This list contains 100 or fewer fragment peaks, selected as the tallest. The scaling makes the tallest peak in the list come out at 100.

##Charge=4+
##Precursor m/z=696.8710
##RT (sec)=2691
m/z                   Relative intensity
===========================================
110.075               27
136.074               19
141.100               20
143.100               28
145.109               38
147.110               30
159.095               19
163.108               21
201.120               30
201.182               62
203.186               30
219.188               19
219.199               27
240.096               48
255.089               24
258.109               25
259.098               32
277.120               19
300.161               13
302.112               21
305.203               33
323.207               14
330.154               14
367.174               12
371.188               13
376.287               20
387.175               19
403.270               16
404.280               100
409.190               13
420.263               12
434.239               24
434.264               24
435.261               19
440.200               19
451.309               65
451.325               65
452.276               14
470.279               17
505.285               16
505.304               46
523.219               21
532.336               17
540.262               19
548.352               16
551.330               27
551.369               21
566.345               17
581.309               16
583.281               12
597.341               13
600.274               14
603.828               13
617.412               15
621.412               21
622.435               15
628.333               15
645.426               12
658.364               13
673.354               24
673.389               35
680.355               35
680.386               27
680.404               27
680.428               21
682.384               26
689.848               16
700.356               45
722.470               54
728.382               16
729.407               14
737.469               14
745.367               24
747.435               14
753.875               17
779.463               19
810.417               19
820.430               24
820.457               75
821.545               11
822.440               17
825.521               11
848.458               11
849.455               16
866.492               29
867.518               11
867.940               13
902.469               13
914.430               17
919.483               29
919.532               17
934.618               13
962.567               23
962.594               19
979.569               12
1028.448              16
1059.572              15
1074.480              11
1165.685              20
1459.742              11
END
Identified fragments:
451.325 → y1
825.521 → y4
962.594 → y5
603.828 → y7^2
689.848 → y9^2
753.875 → y10^2
810.417 → y11^2
867.940 → y12^2
404.280 → b1
680.386 → b3
779.463 → b4
866.492 → b5
979.569 → b6
737.469 → y3-NH3
745.367 → y10-NH3^2
376.287 → a1
Putative peptide: [+304.2054]-VFEVSLADLQGDEDHAFRK[+304.2054]
Est. probability: 0.99
Alternatives: n/a
PTMs: an iTRAQ 8-plex tag on the N-terminus and an iTRAQ 8-plex tag on K19
Formula: C110[13C]14H194N32[15N]2O38
Precursor mass error: -5.6 ppm
Residues the ladder does not order: F2-E3, G11-D12, E13-D14, A16-R18

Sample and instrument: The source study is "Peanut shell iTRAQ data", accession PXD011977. The biological source of the sample is Arachis hypogaea. The sample: run type: fraction series; material: shell; extract: high-pH reversed-phase peptide fraction; itraq channels: mixed treatment conditions. Proteins were proteolysed with trypsin. The mass spectrometer was TripleTOF 5600.